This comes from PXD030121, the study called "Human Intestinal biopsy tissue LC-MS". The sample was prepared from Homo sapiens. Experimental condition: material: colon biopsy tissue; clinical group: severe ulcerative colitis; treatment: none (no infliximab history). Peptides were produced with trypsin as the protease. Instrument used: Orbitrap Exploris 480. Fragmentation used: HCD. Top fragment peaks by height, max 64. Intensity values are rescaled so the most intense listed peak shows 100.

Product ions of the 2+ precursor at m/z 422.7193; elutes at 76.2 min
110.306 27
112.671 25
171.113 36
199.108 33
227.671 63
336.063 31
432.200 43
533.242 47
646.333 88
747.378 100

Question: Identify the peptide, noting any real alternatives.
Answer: PTLTPC(+57.02)R (confidence 99%)

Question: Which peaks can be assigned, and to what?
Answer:
m/z 432.200: y3
m/z 533.242: y4
m/z 646.333: y5
m/z 747.378: y6
m/z 199.108: b2
m/z 171.113: a2

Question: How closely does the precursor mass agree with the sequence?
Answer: Theory gives m/z 422.7209; the error is then -3.8 ppm.

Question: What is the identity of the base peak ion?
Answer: At m/z 747.378: y6, corresponding to the last 6 residues (TLTPCR), charge 1+.

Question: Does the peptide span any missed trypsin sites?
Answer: No site was missed.